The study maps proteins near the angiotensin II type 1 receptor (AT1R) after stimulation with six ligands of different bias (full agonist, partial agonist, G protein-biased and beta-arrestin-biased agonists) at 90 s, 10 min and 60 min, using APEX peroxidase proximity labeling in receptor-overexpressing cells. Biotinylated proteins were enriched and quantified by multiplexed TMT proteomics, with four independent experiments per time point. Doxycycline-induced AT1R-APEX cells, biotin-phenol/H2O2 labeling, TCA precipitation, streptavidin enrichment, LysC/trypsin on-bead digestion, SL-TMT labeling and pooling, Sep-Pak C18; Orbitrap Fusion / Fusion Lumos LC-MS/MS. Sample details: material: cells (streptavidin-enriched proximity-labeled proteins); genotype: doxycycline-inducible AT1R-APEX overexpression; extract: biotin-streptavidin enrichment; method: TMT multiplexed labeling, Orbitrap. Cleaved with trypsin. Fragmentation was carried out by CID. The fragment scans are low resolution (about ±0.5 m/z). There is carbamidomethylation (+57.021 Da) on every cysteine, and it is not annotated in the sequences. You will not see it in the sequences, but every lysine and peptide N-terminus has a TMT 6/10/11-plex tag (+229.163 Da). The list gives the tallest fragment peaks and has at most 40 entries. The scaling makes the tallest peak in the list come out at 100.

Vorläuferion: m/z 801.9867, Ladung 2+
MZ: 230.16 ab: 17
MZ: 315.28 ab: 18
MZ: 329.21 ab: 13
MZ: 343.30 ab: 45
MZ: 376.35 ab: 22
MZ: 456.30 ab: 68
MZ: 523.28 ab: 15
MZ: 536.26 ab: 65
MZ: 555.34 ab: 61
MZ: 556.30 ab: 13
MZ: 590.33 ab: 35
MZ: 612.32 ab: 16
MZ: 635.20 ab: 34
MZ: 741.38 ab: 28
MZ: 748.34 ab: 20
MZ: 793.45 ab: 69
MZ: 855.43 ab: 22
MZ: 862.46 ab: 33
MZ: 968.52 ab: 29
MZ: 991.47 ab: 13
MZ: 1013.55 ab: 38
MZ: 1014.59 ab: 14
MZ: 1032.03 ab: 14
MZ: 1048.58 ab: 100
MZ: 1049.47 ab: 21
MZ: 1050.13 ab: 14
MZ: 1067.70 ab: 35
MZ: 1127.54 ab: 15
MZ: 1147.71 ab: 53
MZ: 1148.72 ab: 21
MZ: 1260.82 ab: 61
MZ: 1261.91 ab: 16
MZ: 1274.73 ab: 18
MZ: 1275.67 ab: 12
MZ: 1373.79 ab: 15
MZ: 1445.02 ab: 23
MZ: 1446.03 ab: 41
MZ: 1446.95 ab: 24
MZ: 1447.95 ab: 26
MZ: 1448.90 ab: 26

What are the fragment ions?
315.28  a1
343.30  b1
376.35  y1
456.30  b2
536.26  y2
555.34  b3
556.30  b3 isotope
612.32  b4
635.20  y3
741.38  b5
748.34  y4
855.43  b6
862.46  y5
968.52  b7
991.47  y6
1048.58  y7
1049.47  y7 isotope
1067.70  b8
1147.71  y8
1148.72  y8 isotope
1260.82  y9
1261.91  y9 isotope

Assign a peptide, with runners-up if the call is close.
1. ILVGENLVCK, probability 99%

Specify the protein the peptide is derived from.
Tyrosine-protein kinase Yes (YES1, P07947), residues 402 to 411; it is shared, with other genes numbering 1.

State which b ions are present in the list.
b1, b2, b3, b4, b5, b6, b7 and b8.

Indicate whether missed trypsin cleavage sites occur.
No missed sites.